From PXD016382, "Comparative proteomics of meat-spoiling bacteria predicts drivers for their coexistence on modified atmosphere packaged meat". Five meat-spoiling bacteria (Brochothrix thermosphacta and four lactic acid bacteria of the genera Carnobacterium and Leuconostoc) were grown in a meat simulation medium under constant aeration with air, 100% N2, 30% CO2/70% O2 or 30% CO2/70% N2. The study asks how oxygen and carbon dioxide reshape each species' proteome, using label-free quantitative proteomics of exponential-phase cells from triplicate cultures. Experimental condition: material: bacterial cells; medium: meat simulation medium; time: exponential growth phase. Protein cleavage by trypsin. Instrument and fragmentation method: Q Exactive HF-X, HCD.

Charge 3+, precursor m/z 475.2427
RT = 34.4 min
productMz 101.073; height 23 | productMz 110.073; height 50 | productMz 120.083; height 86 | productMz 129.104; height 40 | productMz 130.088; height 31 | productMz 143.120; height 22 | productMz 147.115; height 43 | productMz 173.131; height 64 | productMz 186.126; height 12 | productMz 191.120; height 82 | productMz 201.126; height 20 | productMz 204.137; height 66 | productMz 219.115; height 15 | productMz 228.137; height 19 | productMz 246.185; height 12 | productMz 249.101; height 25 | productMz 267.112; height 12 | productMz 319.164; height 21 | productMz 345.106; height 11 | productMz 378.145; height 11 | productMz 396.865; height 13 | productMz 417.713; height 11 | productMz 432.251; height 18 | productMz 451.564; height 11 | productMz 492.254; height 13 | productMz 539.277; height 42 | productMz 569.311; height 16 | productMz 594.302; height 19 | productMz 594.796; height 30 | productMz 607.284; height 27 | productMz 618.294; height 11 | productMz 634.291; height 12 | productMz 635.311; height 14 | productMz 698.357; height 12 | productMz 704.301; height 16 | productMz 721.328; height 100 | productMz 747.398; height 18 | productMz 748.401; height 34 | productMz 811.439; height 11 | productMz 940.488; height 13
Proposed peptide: AFQHEIEHLDGK
Match confidence: near certain, 99%
Modified residues: none
Chemical formula: C63H94N18O20
Error: +12.0 ppm
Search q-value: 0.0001
Observed mass: 1422.706 Da
Residues whose order the peaks leave open: none
Peak labels: 101.07 immonium Q, 110.07 immonium H, 120.08 immonium F, 129.10 y(1)-H2O, 130.09 y(1)-NH3, 147.12 y(1), 186.13 y(2)-H2O, 191.12 a(2), 204.14 y(2), 219.12 b(2), 249.10 int HE-H2O, 267.11 int HE, 319.16 y(3), 432.25 y(4), 451.56 y(11)³⁺, 539.28 y(9)²⁺, 569.31 y(5), 594.30 y(10)-H2O²⁺, 594.80 y(10)-NH3²⁺, 698.36 y(6), 811.44 y(7), 940.49 y(8)
Apparently also in the isolation window: GGLNDDMVK/2 at m/z 474.73, with 228.14 b(3), 246.19 y(2), 492.25 y(4), 607.28 y(5), 721.33 y(6)